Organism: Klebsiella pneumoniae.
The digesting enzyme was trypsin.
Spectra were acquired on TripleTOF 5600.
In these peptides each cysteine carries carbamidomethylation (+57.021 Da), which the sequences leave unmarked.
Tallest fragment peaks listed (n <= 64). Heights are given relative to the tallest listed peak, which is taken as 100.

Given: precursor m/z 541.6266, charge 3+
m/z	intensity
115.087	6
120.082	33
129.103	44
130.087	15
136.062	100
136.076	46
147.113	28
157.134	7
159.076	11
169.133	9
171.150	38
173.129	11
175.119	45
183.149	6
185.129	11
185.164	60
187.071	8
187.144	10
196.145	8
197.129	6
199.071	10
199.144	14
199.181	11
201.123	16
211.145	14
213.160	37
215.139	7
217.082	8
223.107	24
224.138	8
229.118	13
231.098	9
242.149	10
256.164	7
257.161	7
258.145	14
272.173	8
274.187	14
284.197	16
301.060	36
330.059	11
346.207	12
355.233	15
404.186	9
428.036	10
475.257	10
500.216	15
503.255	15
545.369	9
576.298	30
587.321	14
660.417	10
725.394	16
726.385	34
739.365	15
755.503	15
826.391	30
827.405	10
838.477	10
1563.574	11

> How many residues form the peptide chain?
Length: 15 residues.

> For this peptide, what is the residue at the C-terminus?
Lysine, i.e. K.

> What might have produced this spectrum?
VLAAIDTLSYTEAQK (near certain, 99%)

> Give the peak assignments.
147.113 = y1, 346.207 = y3, 475.257 = y4, 576.298 = y5, 739.365 = y6, 826.391 = y7, 213.160 = b2, 284.197 = b3, 355.233 = b4, 129.103 = y1-H2O, 130.087 = y1-NH3, 257.161 = y2-H2O, 258.145 = y2-NH3, 185.164 = a2, 256.164 = internal-LAA, 136.076 = Imm-Y

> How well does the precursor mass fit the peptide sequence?
Calculated m/z 541.6260 implies an error of +1.0 ppm.

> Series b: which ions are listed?
b2, b3 and b4.

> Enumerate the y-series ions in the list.
y1, y3, y4, y5, y6 and y7.